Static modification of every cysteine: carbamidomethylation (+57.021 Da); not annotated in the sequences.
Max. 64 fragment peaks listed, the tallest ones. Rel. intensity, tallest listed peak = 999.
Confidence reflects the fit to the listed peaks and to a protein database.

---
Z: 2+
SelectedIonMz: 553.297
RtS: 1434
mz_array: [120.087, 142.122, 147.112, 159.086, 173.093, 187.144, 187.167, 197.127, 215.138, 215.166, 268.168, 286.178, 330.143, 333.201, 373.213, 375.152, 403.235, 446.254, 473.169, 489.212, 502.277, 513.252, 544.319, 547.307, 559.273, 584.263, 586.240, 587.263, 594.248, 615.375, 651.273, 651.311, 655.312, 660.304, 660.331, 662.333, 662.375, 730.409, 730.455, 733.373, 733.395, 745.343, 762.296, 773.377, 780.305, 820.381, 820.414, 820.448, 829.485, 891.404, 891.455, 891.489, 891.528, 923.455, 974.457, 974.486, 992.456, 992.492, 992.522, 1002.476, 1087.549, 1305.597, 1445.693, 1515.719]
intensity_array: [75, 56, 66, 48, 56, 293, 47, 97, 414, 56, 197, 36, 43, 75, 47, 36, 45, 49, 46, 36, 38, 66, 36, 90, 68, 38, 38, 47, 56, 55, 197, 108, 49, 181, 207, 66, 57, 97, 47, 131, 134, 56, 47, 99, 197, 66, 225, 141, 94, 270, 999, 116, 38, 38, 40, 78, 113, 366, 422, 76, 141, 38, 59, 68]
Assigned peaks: 147.11 is y1, 173.09 is int(TA), 187.14 is a2, 197.13 is b2-H2O, 215.14 is b2, 268.17 is b3-H2O, 286.18 is b3, 373.21 is b4, 375.15 is int(SADT), 559.27 is b6, 660.33 is b7, 733.40 is y6, 820.41 is y7, 891.46 is y8, 974.49 is y9-H2O, 992.49 is y9
Leading candidate: ITASADTLWK (99%)
Molecular formula: C50H80N12O16
Theoretical neutral mass: 1104.5815 Da
Backbone bonds with an ion: 7 of 9
Protein: L-lactate dehydrogenase (T265_09045, A0A075A688)
Protein positions: 312-321
Species: Opisthorchis viverrini
Measured neutral mass: 1104.579 Da
Order taken from the database: A5-D6, L8-W9

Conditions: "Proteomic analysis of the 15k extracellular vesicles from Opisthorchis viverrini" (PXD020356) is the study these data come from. Species of origin: Opisthorchis viverrini. Recorded for this sample: material: extracellular vesicles pelleting at 15,000 g (microvesicles); extract: EV cargo (luminal) proteins. The protein sample was treated with trypsin for digestion. MS used: TripleTOF 6600.